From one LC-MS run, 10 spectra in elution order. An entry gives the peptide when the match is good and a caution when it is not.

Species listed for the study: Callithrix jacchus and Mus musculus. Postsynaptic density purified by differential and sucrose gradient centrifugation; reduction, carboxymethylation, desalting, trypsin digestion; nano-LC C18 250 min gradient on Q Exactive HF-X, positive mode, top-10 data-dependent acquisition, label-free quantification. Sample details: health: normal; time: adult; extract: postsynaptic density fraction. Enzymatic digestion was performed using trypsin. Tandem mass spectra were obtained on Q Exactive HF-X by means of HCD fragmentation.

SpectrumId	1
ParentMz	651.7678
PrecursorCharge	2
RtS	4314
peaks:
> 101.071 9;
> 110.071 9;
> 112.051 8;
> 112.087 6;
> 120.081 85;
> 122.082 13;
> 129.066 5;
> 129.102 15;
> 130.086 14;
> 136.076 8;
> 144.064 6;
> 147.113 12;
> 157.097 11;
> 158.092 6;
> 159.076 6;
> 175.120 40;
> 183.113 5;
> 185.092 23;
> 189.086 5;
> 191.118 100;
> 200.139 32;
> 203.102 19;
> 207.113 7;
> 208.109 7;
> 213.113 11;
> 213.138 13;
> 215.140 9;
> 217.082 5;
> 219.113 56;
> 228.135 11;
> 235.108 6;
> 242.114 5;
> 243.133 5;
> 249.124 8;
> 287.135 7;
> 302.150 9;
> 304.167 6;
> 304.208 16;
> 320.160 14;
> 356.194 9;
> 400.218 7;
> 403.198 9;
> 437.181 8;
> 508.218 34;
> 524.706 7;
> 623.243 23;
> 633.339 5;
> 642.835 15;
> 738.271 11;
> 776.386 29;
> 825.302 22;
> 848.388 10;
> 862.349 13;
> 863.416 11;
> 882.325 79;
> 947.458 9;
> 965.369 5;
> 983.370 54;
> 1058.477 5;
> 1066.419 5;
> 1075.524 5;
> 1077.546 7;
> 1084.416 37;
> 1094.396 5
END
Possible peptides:
#1 AFTTGSDDATC(cm)R (99%)
Bond coverage: 9 of 11
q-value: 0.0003
Observed mass: 1301.521 Da
Peptide ends: one end was not made by the enzyme
Identified fragments: 191.118 (a2+), 120.081 (F immonium), 882.325 (y8+), 219.113 (b2+), 983.370 (y9+), 175.120 (y1+), 1084.416 (y10+), 508.218 (y4+), 623.243 (y5+), 185.092 (internal TT-H2O), 825.302 (y7+), 203.102 (internal TT), 320.160 (b3+), 738.271 (y6+), 403.198 (b4-H2O+), 302.150 (b3-H2O+), 437.181 (y3+), 249.124 (internal FT), 158.092 (y1-NH3+), 112.087 (R-NH3 immonium), 159.076 (internal TG), 1066.419 (y10-H2O+), 965.369 (y9-H2O+)

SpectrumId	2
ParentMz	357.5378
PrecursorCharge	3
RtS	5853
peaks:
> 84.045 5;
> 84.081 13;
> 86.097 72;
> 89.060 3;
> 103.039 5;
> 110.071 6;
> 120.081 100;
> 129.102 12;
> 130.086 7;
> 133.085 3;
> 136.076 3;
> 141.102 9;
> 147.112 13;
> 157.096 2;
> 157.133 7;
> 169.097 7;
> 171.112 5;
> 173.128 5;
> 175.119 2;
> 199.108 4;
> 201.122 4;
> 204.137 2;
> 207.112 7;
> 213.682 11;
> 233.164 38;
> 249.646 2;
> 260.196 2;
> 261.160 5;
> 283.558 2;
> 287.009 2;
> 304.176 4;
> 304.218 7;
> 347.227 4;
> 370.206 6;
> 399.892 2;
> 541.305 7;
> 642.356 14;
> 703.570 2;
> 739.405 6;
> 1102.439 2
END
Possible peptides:
#1 FIAPTGHSLK (99%)
Bond coverage: 7 of 9
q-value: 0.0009
Observed mass: 1069.592 Da
Peptide ends: one end was not made by the enzyme
Identified fragments: 120.081 (F immonium), 86.097 (L/I immonium), 233.164 (a2+), 642.356 (y6+), 147.112 (y1+), 84.081 (K-NH3 immonium), 129.102 (y1-H2O+), 141.102 (internal AP-CO), 130.086 (y1-NH3+), 541.305 (y5+), 169.097 (internal AP), 739.405 (y7+), 370.206 (y7++), 110.071 (H immonium), 171.112 (internal PT-CO), 173.128 (internal SL-CO), 261.160 (b2+), 201.122 (internal SL), 347.227 (y3+), 199.108 (internal PT), 260.196 (y2+)

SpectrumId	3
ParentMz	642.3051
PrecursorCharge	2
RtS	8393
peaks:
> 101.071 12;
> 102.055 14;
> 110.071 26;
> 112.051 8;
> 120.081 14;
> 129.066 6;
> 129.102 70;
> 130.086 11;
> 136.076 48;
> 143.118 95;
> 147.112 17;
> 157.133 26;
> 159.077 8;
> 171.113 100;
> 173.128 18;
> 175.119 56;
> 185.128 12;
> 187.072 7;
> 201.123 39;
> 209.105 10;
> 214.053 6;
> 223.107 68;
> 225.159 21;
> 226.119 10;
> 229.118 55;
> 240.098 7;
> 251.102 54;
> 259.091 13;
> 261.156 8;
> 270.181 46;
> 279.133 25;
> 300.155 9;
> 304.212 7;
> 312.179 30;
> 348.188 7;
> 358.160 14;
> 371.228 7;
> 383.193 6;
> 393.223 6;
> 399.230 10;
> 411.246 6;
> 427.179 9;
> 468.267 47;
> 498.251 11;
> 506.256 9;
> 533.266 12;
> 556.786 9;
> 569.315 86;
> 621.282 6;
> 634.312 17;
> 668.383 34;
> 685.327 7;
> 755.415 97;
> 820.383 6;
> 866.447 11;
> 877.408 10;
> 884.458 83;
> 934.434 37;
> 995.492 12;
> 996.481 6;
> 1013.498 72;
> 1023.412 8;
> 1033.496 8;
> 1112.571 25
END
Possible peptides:
#1 SYVGGWTGQGGSK (99%)
Bond coverage: 8 of 12
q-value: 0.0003
Observed mass: 1282.596 Da
Peptide ends: one end was not made by the enzyme
Identified fragments: 129.102 (y1-H2O+), 223.107 (a2+), 251.102 (b2+), 136.076 (Y immonium), 934.434 (y10+), 147.112 (y1+), 634.312 (y7+), 101.071 (Q immonium), 533.266 (y6+), 130.086 (y1-NH3+), 877.408 (y9+), 1033.496 (y11+), 348.188 (y4+), 820.383 (y8+)

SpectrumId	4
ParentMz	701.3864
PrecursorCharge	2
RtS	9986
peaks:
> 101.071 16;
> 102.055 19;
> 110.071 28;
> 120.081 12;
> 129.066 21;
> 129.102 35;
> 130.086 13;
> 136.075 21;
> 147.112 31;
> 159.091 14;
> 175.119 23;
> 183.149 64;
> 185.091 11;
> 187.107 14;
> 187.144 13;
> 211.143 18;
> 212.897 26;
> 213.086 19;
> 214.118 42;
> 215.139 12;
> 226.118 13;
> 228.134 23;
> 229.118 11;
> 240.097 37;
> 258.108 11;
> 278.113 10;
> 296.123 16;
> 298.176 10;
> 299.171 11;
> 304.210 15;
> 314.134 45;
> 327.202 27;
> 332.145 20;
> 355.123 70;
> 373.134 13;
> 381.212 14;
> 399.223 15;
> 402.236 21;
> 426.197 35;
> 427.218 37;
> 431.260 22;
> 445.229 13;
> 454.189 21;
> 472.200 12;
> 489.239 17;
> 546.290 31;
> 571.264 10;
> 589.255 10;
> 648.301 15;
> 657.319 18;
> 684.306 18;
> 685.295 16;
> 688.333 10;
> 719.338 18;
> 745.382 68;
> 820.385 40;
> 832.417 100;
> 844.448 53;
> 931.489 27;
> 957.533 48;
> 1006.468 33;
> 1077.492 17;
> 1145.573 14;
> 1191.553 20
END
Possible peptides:
#1 ETTILVAQN(deam)GNIK (99%)
Bond coverage: 7 of 12
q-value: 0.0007
Observed mass: 1400.758 Da
Identified fragments: 745.382 (y7+), 844.448 (y8+), 957.533 (y9+), 314.134 (b3-H2O+), 427.218 (b4-H2O+), 129.102 (y1-H2O+), 147.112 (y1+), 546.290 (y5+), 431.260 (y4+), 332.145 (b3+), 213.086 (b2-H2O+), 102.055 (a1+), 657.319 (y6-NH3+), 101.071 (Q immonium), 130.086 (y1-NH3+), 445.229 (b4+), 299.171 (internal VAQ)

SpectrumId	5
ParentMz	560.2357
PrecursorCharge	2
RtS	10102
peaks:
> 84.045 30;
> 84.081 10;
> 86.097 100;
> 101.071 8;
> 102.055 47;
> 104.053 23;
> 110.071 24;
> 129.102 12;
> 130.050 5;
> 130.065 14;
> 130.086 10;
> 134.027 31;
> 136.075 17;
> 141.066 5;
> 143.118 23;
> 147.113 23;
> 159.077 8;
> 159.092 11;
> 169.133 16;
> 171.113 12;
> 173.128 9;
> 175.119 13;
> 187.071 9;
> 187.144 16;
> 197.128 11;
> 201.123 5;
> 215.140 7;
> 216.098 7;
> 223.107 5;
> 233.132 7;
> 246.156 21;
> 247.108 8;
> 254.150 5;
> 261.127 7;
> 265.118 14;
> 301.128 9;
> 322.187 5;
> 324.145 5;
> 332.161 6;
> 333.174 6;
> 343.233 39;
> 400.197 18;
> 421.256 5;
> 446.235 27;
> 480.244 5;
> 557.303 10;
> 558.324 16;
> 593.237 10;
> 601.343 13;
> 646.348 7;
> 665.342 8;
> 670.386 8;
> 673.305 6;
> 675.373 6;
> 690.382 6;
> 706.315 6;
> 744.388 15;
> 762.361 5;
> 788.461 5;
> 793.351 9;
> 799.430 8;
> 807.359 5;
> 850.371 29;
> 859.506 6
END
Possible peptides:
#1 EYC(cm)PM(ox)VFR picked at isotope +1 (55%)
Observed mass: 1118.457 Da (M+1 peak)
Identified fragments: 102.055 (a1+), 84.045 (E-H2O immonium), 104.053 (M immonium), 136.075 (Y immonium), 265.118 (a2+), 175.119 (y1+), 601.343 (y5-CH4SO+), 665.342 (y5+), 333.174 (y5++), 762.361 (y6-CH4SO+), 322.187 (y2+), 421.256 (y3+)

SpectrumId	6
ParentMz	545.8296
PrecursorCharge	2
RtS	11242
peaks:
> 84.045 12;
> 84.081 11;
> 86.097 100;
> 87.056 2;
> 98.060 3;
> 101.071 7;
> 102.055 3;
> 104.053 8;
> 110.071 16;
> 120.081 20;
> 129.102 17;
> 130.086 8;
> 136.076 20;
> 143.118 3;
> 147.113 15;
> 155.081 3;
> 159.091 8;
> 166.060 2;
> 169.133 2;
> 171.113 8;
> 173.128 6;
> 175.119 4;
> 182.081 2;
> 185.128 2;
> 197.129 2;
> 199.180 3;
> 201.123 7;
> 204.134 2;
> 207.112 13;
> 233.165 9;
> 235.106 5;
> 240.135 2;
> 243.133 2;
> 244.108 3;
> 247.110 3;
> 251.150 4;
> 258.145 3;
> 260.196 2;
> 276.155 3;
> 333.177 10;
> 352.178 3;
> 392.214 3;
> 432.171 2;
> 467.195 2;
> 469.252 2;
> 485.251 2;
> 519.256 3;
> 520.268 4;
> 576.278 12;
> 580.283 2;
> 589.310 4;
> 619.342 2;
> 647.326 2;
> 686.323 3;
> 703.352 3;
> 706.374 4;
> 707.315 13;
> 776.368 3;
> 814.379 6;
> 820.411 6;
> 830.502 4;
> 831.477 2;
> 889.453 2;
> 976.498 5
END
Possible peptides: unidentified
Observed mass: 1089.645 Da

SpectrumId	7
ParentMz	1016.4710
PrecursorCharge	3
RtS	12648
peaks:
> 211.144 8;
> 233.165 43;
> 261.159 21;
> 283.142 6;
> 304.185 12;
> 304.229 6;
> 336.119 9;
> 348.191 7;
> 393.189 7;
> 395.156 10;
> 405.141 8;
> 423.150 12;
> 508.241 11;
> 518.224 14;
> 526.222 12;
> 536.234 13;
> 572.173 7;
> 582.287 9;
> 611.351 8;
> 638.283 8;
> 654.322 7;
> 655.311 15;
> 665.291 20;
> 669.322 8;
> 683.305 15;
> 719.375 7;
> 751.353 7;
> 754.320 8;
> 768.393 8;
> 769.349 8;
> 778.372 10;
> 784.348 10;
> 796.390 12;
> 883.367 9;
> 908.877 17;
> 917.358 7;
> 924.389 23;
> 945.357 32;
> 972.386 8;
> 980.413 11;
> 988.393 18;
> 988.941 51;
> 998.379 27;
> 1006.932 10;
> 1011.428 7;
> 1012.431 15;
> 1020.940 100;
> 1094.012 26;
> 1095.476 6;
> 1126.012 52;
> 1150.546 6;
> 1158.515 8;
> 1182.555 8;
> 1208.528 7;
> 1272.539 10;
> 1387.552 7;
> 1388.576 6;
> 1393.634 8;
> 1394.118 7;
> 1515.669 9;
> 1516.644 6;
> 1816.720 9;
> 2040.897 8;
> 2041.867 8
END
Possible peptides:
#1 FLSN(deam)GYIPIPGQQDKDNFQETMEAM(ox)R picked at isotope +1 (90%)
Bond coverage: 13 of 25
Observed mass: 3046.391 Da (M+1 peak)
Identified fragments: 1020.940 (y17++), 1126.012 (y19++), 988.941 (y17-CH4SO++), 233.165 (a2+), 1094.012 (y19-CH4SO++), 261.159 (b2+), 665.291 (b6-H2O+), 1012.431 (y17-NH3++), 683.305 (b6+), 655.311 (a6+), 423.150 (internal SN(deam)GY), 796.390 (b7+), 1272.539 (y10+), 778.372 (b7-H2O+), 1515.669 (y12+), 883.367 (y7+), 336.119 (internal N(deam)GY), 2040.897 (y17+), 1182.555 (y20++), 754.320 (y6+), 211.144 (internal IP), 1158.515 (y9+), 768.393 (a7+), 1393.634 (y24++), 348.191 (b3+), 393.189 (y3+), 654.322 (internal PGQQDK), 1011.428 (y8+), 1387.552 (y11+), 283.142 (internal PGQ)

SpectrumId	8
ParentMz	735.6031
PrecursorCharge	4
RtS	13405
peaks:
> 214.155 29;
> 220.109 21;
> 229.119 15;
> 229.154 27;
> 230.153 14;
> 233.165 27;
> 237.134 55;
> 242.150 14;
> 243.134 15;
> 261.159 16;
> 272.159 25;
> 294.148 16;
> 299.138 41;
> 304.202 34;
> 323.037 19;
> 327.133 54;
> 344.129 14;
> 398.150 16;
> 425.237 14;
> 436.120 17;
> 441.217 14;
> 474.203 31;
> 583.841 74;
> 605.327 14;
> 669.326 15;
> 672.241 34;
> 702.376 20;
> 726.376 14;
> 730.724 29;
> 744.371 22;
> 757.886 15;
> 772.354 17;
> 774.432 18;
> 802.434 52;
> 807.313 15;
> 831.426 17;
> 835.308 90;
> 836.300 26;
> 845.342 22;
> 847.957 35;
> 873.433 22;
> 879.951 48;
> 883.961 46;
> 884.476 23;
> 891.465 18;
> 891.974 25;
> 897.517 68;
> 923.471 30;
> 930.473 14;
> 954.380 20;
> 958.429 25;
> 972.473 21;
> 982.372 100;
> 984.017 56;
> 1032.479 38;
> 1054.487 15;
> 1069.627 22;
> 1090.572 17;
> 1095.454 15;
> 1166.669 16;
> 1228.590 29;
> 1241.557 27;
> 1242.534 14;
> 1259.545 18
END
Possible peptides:
#1 VHC(cm)C(cm)LYFISPTGHSLRPLDLEFM(ox)K picked at isotope +1 (90%)
Bond coverage: 8 of 23
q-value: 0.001
Observed mass: 2938.383 Da (M+1 peak)
Identified fragments: 982.372 (b7+), 835.308 (b6+), 237.134 (b2+), 672.241 (b5+), 954.380 (a7+), 294.148 (y2+), 398.150 (b3+), 1095.454 (b8+), 807.313 (a6+), 441.217 (y3+)

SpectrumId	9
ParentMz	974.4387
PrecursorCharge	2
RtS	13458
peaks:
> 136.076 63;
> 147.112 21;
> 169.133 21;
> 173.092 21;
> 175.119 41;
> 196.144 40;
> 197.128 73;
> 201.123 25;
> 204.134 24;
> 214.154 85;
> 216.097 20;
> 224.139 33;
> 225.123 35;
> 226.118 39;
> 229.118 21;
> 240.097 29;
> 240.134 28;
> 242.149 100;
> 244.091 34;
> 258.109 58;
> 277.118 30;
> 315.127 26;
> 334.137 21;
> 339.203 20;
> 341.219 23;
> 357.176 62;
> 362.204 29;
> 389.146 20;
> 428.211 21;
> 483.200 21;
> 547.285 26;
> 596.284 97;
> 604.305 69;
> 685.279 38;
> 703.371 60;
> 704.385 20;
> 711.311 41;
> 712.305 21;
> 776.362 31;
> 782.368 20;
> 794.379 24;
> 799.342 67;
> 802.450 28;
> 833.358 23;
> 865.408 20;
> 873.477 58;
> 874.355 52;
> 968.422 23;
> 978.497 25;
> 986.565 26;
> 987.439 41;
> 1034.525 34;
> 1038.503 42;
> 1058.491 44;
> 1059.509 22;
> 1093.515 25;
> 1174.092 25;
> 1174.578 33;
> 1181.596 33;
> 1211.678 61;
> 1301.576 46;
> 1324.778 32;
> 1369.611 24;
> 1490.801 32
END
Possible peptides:
#1 EKLC(cm)YVALDFEQEMAT (80%)
Observed mass: 1946.863 Da
Identified fragments: 136.076 (Y immonium), 776.362 (b6-H2O+), 240.134 (b2-H2O+), 978.497 (b8+), 1093.515 (b9+), 1369.611 (b11+), 794.379 (b6+), 173.092 (y2-H2O+), 865.408 (b7+)

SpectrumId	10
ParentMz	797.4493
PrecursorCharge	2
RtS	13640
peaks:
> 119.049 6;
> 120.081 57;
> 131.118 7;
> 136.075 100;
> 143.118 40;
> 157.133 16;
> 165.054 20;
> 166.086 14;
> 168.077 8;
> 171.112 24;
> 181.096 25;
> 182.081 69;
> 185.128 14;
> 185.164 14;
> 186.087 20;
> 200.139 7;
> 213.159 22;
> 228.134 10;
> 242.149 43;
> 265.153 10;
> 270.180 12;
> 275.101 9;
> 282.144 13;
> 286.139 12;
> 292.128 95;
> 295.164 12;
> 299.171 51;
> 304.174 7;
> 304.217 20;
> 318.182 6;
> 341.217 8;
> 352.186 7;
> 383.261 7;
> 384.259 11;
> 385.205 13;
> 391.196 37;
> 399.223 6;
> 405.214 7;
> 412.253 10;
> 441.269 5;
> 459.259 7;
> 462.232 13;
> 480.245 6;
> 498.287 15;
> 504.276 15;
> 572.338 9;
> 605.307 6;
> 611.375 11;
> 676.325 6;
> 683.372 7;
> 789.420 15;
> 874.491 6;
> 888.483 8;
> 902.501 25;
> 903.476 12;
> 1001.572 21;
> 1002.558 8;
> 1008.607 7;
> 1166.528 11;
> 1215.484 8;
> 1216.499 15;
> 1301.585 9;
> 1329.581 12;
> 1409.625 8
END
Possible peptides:
#1 YQVLLDGLVLQGLY (99%)
Bond coverage: 10 of 13
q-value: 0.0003
Observed mass: 1592.884 Da
Peptide ends: one end was not made by the enzyme
Identified fragments: 136.075 (Y immonium), 292.128 (b2+), 182.081 (y1+), 299.171 (internal LQG), 391.196 (b3+), 902.501 (b8+), 1001.572 (b9+), 789.420 (b7+), 504.276 (b4+), 462.232 (y4-H2O+), 385.205 (internal DGLV), 295.164 (y2+), 270.180 (internal GLV), 286.139 (internal LDG), 412.253 (internal LQGL), 275.101 (b2-NH3+), 341.217 (internal QVL), 352.186 (y3+), 480.245 (y4+), 399.223 (internal LLDG), 441.269 (internal VLLD)